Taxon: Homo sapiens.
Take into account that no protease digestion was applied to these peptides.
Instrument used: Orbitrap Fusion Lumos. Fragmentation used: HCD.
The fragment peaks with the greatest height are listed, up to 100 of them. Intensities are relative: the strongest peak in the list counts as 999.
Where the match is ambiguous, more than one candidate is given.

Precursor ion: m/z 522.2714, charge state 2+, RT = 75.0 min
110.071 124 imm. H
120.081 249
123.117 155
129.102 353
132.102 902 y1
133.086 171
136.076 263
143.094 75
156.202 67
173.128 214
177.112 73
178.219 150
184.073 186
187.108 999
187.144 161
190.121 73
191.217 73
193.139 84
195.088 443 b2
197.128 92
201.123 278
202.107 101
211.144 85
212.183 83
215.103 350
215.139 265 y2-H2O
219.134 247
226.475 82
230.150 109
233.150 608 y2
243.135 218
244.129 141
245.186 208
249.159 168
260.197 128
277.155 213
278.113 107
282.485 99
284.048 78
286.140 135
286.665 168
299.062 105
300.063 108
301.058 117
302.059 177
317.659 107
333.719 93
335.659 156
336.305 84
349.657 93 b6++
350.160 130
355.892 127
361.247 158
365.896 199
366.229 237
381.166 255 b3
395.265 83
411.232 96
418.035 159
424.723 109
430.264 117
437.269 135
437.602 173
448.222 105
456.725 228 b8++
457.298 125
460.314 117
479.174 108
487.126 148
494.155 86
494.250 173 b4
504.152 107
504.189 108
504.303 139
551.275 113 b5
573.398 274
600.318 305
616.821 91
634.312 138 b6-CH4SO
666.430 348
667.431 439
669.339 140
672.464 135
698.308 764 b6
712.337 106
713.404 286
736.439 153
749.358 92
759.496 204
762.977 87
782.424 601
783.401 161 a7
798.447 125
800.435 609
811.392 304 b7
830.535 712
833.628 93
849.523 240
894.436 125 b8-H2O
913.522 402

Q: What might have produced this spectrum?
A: GHWLGM[Oxidation]ITL - 99%